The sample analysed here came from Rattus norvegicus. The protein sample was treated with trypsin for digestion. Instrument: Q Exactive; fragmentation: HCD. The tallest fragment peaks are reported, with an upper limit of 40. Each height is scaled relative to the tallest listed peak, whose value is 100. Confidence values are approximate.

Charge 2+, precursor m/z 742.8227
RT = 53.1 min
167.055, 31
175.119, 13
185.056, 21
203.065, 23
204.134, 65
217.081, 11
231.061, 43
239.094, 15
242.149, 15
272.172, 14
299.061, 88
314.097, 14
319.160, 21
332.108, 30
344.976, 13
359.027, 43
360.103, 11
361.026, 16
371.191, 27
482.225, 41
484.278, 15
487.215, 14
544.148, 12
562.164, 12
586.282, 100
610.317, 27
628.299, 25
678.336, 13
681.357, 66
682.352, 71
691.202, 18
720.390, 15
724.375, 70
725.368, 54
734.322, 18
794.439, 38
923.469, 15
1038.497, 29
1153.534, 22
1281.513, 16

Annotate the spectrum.
204.134 -> y2 +GK | 319.160 -> y3 +D | 482.225 -> y4 +Y | 610.317 -> y5 +K | 681.357 -> y6 +A | 794.439 -> y7 +I | 923.469 -> y8 +E | 1038.497 -> y9 +D | 1153.534 -> y10 +D | 231.061 -> b2 +DD | 332.108 -> b3 +T | 562.164 -> b5 +DD | 691.202 -> b6 +E | 1281.513 -> b11 | 314.097 -> b3-18 | 544.148 -> b5-18 | 203.065 -> a2 | 217.081 -> DT internal | 360.103 -> DDE internal

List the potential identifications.
DDTDDEIAKYDGK (firm, 99%)